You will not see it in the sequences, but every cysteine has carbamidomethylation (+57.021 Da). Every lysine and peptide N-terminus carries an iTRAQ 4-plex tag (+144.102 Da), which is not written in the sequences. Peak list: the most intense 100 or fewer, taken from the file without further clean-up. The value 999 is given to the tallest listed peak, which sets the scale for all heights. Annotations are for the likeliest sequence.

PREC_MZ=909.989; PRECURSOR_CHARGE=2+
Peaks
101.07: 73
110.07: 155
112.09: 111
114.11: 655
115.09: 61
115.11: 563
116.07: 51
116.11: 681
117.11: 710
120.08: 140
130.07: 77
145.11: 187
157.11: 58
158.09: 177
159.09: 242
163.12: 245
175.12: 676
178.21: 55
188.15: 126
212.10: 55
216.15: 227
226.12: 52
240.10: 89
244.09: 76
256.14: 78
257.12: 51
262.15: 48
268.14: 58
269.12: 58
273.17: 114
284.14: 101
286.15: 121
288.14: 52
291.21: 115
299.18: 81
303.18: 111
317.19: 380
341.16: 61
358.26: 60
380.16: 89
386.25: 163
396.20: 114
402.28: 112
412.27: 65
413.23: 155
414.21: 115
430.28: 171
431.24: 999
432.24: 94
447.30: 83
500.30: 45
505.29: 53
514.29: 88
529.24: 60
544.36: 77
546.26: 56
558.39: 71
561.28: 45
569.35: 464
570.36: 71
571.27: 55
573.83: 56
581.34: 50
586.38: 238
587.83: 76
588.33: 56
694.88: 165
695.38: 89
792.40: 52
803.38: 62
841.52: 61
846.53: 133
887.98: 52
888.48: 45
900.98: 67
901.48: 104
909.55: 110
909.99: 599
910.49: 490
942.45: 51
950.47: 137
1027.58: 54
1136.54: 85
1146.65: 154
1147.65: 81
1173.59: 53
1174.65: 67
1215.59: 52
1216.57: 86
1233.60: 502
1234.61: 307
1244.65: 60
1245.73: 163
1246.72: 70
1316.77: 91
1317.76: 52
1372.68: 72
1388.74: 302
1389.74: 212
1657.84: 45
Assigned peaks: 175.12 (y1+), 303.18 (y2+), 431.24 (y3+), 546.26 (y4+), 792.40 (y6+), 950.47 (y8+), 1136.54 (y9+), 1233.60 (y10+), 216.15 (b1+), 317.19 (b2+), 430.28 (b3+), 586.38 (b4+), 1027.58 (b8+), 514.29 (b8++), 1174.65 (b9+), 587.83 (b9++), 1388.74 (b11+), 694.88 (b11++), 157.11 (y1-H2O+), 158.09 (y1-NH3+), 286.15 (y2-NH3+), 413.23 (y3-H2O+), 414.21 (y3-NH3+), 529.24 (y4-NH3+), 1215.59 (y10-H2O+), 1216.57 (y10-NH3+), 1372.68 (y11-NH3+), 299.18 (b2-H2O+), 412.27 (b3-H2O+), 569.35 (b4-NH3+), 505.29 (b8-H2O++), 188.15 (a1+), 402.28 (a3+), 558.39 (a4+), 1146.65 (a9+), 900.98 (p-H2O++), 901.48 (p-NH3++), 909.99 (p++), 244.09 (int DQ), 256.14 (int PW-CO), 257.12 (int QQ), 284.14 (int PW), 341.16 (int PWG), 101.07 (Q immonium), 112.09 (R-NH3 immonium), 120.08 (F immonium), 159.09 (W immonium), 145.11 (intact tag), 114.11 (reporter ion), 115.11 (reporter ion), 116.11 (reporter ion), 117.11 (reporter ion), 432.24 (y3+ 13C), 570.36 (b4-NH3+ 13C), 588.33 (b9++ 13C), 695.38 (b11++ 13C), 910.49 (p++ 13C), 1147.65 (a9+ 13C), 1234.61 (y10+ 13C), 1389.74 (b11+ 13C)
Interpretation: ATIRPWGTFVDQQR
Probability correct: 99%
Formula: C79[13C]3H127N24[15N]O22
Calculated mass: 1817.9659 Da
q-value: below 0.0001
Protein match: Prenylated Rab acceptor protein 1 (Rabac1, Q9Z0S9)
Protein's organism: Mus musculus
Measured neutral mass: 1817.963 Da

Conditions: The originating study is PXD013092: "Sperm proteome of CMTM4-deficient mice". Organism: Mus musculus. Sample details: material: sperm; itraq mix: Cmtm4 knockout and wild type. The digestion used trypsin. Acquisition instrument: Q Exactive.